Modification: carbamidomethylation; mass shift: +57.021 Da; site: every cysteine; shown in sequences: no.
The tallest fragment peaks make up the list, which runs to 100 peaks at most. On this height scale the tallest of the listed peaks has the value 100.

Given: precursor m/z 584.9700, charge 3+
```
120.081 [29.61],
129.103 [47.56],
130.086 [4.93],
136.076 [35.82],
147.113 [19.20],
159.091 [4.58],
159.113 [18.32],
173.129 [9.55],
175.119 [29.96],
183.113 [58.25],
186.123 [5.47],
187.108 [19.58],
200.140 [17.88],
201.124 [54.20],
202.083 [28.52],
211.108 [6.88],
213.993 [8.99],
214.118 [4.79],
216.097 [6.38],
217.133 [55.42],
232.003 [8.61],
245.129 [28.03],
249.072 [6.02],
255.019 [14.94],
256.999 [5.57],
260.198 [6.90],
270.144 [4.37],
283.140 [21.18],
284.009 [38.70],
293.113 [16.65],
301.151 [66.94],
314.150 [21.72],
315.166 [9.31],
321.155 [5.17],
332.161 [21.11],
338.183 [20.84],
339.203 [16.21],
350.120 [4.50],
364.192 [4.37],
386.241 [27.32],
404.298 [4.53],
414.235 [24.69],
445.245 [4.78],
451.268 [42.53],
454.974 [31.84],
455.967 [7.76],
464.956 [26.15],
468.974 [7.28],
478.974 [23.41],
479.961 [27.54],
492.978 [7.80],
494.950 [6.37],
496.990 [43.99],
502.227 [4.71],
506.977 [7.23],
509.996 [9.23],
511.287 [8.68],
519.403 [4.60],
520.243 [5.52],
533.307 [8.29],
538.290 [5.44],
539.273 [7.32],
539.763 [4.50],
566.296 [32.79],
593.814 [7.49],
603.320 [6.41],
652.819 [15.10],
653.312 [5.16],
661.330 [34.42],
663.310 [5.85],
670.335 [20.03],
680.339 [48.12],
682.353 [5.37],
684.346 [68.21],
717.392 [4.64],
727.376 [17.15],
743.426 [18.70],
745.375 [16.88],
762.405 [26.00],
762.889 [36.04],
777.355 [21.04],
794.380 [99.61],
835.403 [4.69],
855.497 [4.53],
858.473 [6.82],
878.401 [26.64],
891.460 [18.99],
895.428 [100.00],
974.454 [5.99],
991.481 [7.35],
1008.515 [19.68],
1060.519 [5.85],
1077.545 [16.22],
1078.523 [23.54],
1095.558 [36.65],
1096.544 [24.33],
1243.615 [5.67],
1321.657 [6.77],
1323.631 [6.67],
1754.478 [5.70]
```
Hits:
1. VSNLPFSLTNNDLYR (secure, 99%)
Modifications: none | Formula: C78H121N21O25 | Calculated mass: 1751.8842 Da | Precursor error: +2.2 ppm | Bond coverage: 12 of 14 | Source protein: Zinc finger CCHC-type and RNA-binding motif-containing protein 1 (ZCRB1, Q8TBF4) | Position in protein: 14-28 | Species: Homo sapiens | Observed mass: 1751.888 Da | Residues whose order the peaks leave open: V1-S2, F6-S7
Labelled peaks: 175.119 y1 +R, 338.183 y2 +Y, 451.268 y3 +L, 566.296 y4 +D, 680.339 y5 +N, 794.380 y6 +N, 895.428 y7 +T, 1008.515 y8 +L, 670.335 y11^2 +PFS, 187.108 b2 +VS, 301.151 b3 +N, 414.235 b4 +L, 511.287 b5 +P, 858.473 b8 +FSL, 321.155 y2-NH3, 663.310 y5-NH3, 332.161 y5-NH3^2, 777.355 y6-NH3, 878.401 y7-NH3, 991.481 y8-NH3, 1077.545 y9-H2O, 1078.523 y9-NH3, 539.273 y9-H2O^2, 539.763 y9-NH3^2, 1321.657 y11-H2O, 661.330 y11-H2O^2, 283.140 b3-H2O, 727.376 b7-H2O, 159.113 a2, 386.241 a4, 173.129 internal SL-CO, 183.113 internal SL-H2O, 201.124 internal SL, 202.083 internal SN, 216.097 internal TN, 217.133 internal PF-CO, 245.129 internal PF, 315.166 internal SNL, 445.245 internal LPFS, 120.081 imm F, 136.076 imm Y

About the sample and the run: The sample was prepared from Homo sapiens. Fragment ions were generated by HCD.